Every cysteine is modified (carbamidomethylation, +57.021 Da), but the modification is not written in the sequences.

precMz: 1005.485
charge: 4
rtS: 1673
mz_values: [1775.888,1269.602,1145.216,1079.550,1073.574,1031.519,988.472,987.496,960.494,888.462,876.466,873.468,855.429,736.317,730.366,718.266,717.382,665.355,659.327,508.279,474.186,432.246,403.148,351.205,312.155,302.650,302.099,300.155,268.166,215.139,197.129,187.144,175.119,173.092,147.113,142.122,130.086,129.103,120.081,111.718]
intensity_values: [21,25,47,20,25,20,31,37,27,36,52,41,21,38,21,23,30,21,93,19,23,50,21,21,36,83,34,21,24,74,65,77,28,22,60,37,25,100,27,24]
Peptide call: ITADDAPGETWHMVFATDGEVPYKEGQSIGVVADGLDK, 60%
Observed mass: 4017.911 Da
Marked peaks: imm(F) 120.081, y1-H2O 129.103, y1-NH3 130.086, y1 147.113, a2 187.144, b2-H2O 197.129, b2 215.139, b3-H2O 268.166, internal-ADD 302.099, internal-TADD 403.148, y4 432.246, y7 717.382, y9 873.468, y17²⁺ 888.462, y11 1073.574

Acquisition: The sample originates from Brachypodium distachyon. Conditions of this sample: material: leaf; health: healthy; extract: co-immunoprecipitation eluate, in-gel trypsin digest. Protease: trypsin. Spectra were acquired by HCD fragmentation; the instrument was Q Exactive HF.